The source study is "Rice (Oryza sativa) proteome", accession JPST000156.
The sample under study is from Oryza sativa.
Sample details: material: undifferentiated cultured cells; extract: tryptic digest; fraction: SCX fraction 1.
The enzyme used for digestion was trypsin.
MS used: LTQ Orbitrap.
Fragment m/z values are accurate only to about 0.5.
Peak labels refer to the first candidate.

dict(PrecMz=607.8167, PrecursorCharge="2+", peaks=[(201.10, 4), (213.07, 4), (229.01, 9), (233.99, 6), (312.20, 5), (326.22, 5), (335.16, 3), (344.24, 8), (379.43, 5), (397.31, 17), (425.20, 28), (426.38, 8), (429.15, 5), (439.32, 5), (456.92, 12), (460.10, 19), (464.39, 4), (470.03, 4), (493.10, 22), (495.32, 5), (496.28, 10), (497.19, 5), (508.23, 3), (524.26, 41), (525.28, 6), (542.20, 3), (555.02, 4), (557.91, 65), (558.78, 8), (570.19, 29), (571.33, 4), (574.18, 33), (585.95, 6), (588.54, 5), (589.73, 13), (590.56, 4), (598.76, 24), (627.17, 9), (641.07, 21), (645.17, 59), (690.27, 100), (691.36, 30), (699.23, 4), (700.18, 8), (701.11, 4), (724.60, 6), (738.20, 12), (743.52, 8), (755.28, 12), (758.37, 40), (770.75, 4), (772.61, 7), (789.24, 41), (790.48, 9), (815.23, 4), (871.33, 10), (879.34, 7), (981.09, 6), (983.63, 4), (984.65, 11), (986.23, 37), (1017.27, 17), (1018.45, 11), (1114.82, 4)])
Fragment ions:
m/z 201.10: a2
m/z 229.01: b2
m/z 233.99: y2
m/z 429.15: a4
m/z 460.10: y4
m/z 542.20: a5
m/z 557.91: y10(2+)
m/z 570.19: b5
m/z 571.33: b5 13C
m/z 574.18: y5
m/z 598.76: precursor-H2O(2+)
m/z 627.17: y6-H2O
m/z 641.07: b6
m/z 645.17: y6
m/z 738.20: b7-NH3
m/z 755.28: b7
m/z 758.37: y7
m/z 871.33: y8
m/z 986.23: y9
Candidate: VEDLLANPESK
Chance of being right: 0.99
Alternative assignments: -
Formula: C52H87N13O20 | Calculated mass: 1213.6190 Da | Intensity explained: 43% | Observed mass: 1213.619 Da | Stretches of unproven order: P8-E9, S10-K11